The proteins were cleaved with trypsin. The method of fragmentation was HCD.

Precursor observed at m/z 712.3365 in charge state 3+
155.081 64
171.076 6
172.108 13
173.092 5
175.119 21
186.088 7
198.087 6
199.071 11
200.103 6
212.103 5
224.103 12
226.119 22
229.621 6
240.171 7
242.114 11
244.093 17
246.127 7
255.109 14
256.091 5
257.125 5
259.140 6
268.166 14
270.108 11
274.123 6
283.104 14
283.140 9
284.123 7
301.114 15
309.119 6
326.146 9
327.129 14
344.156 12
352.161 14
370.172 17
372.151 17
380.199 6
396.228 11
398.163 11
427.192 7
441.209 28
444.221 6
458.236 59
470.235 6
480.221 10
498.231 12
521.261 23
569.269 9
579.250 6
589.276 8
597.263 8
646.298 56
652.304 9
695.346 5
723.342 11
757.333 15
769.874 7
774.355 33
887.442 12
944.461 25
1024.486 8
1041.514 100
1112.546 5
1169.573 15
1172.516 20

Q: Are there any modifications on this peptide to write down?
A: No, none.

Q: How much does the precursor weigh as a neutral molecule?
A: Take the m/z, subtract 1.00728, multiply what remains by 3, and you get 2133.988 Da.

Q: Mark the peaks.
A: 155.081 int(PG) | 175.119 y1+ | 186.088 int(QG) | 200.103 int(AGA) | 224.103 int(PGS-H2O) | 226.119 int(GAP) | 229.621 y4++ | 242.114 int(PGS) | 244.093 b3+ | 257.125 int(QGA) | 268.166 int(PGL) | 283.104 b4-H2O+ | 283.140 int(GAPG) | 284.123 int(PGE) | 301.114 b4+ | 344.156 y3-NH3+ | 370.172 int(PGSQ) | 372.151 b5+ | 427.192 int(PGSQG) | 441.209 y4-NH3+ | 444.221 y8++ | 458.236 y4+ | 498.231 int(PGSQGA) | 521.261 y10++ | 569.269 a8+ | 579.250 b8-H2O+ | 589.276 y5+ | 597.263 b8+ | 646.298 y6+ | 757.333 y7-NH3+ | 769.874 y16++ | 774.355 y7+ | 887.442 y8+ | 944.461 y9+ | 1024.486 y10-NH3+ | 1041.514 y10+ | 1112.546 y11+ | 1169.573 y12+

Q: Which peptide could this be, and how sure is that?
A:
1) GDAGAPGAPGSQGAPGLQGMPGER (confidence 99%)

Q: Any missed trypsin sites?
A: No.

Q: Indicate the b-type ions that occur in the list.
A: b3, b4, b5 and b8.

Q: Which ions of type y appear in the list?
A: y1, y4, y5, y6, y7, y8, y9, y10, y11, y12 and y16.